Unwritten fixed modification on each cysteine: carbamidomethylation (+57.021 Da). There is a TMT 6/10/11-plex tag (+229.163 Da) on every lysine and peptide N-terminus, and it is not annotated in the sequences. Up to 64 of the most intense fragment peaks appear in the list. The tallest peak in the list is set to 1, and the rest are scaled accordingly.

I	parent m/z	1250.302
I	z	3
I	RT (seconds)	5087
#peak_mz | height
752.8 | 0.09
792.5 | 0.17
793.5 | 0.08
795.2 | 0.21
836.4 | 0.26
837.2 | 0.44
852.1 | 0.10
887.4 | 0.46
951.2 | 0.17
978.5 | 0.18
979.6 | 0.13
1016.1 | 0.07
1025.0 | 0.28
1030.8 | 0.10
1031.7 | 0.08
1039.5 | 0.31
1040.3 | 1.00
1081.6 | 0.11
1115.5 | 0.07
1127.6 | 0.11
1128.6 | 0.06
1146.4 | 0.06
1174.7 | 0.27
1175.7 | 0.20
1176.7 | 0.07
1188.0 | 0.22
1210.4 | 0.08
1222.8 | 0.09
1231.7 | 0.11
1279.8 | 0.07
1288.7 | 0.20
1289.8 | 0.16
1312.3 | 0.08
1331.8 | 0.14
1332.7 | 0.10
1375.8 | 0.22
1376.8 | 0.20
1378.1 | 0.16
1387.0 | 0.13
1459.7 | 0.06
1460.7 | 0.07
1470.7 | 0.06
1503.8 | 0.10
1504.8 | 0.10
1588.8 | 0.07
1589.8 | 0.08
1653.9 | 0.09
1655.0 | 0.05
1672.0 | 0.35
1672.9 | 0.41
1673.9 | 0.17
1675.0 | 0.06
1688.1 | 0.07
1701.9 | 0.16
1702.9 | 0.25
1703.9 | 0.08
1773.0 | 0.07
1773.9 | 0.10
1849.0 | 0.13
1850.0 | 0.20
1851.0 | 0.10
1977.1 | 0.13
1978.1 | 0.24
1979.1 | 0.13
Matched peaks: 792.5 -> y5+, 978.5 -> y7+ +SV, 1174.7 -> y9+ +PV, 1288.7 -> y10+ +N, 1375.8 -> y11+ +S, 1503.8 -> y13+ +GA, 1672.0 -> y15+ +PA, 836.4 -> y15++, 1773.0 -> y16+ +T, 887.4 -> y16++, 951.2 -> y17++ +Q, 1127.6 -> b8+, 1331.8 -> b10+ +GF, 1459.7 -> b11+ +Q, 1588.8 -> b12+ +E, 795.2 -> b12++, 1701.9 -> b13+ +L, 1849.0 -> b14+ +F, 1977.1 -> b15+ +Q, 1039.5 -> b16++ +T, 1188.0 -> b20++, 1653.9 -> y15-H2O+, 1030.8 -> b16-H2O++, 793.5 -> y5+ isotope, 979.6 -> y7+ isotope, 1128.6 -> b8+ isotope, 1175.7 -> y9+ isotope, 1289.8 -> y10+ isotope, 1332.7 -> b10+ isotope, 1376.8 -> y11+ isotope, 1460.7 -> b11+ isotope, 1504.8 -> y13+ isotope, 1589.8 -> b12+ isotope, 1655.0 -> y15-H2O+ isotope, 1672.9 -> y15+ isotope
Best candidate: SQPLEDLDGFQELFQTPAGASNPVSVEESAK
P(correct): 90%
Lower-ranked matches: none close
Theoretical neutral mass: 3747.8885 Da | Explained intensity: 56% | Organism: Mus musculus | Residues the ladder does not order: S1-D8, G9-F10, P17-A18, G19-A20, P23-V24, S25-V26, E27-K31

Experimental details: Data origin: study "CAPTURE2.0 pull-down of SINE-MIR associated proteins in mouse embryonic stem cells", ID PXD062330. The sample originates from Mus musculus. The proteins underwent trypsin digestion. The mass spectrometer used was Orbitrap Eclipse, with CID as the fragmentation method. Fragment masses are of low resolution, good to about 0.5 m/z.